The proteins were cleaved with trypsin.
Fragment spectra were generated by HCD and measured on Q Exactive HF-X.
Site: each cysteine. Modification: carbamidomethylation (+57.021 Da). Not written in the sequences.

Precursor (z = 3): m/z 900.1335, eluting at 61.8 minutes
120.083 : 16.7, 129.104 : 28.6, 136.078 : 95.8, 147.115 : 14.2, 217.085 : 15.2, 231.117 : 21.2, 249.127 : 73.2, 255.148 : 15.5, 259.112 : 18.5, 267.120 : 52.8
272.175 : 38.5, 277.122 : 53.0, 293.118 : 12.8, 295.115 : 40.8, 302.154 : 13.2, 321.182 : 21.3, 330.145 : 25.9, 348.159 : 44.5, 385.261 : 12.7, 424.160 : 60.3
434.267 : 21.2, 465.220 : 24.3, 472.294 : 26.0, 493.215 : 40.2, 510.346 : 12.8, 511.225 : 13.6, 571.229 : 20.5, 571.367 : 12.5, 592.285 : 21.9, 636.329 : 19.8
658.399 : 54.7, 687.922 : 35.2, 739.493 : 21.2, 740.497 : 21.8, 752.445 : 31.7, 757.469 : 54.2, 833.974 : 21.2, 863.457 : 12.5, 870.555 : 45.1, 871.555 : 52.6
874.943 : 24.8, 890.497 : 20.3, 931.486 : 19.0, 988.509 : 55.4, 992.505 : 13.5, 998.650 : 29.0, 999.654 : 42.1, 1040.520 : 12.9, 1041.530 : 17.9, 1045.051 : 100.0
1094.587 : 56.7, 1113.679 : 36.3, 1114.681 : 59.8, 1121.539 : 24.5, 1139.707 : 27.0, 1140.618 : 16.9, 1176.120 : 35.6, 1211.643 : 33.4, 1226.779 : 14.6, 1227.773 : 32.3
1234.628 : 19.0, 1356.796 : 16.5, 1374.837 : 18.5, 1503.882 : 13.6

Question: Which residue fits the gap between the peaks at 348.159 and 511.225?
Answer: The gap equals 163.066 and corresponds to tyrosine (Y), which has a residue mass of 163.063.

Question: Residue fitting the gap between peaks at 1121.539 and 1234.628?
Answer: The spacing of 113.089 matches leucine or isoleucine (L/I), whose residue mass is 113.084.

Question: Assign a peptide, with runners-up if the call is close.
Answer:
- EFAYVLNIEEQKIEENLSDLSSK (high)

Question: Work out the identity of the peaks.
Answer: 120.08 F immonium, 129.10 y1-H2O, 136.08 Y immonium, 147.12 y1, 249.13 a2, 259.11 b2-H2O, 277.12 b2, 321.18 y3, 348.16 b3, 434.27 y4, 493.22 b4-H2O, 511.23 b4, 592.29 b5-H2O, 636.33 y6, 863.46 y8, 874.94 y15^2, 931.49 y16^2, 988.51 y17^2, 992.51 y9, 1045.05 y18^2, 1094.59 y19^2, 1121.54 y10, 1176.12 y20^2, 1211.64 y21^2, 1234.63 y11
Probably mixed in: MYEFLDKLVSVSLPR (2+, m/z 899.00): 272.18 y2, 295.12 b2, 385.26 y3, 424.16 b3, 472.29 y4, 571.23 b4, 571.37 y5, 658.40 y6, 757.47 y7, 870.56 y8, 998.65 y9, 1040.52 b8, 1113.68 y10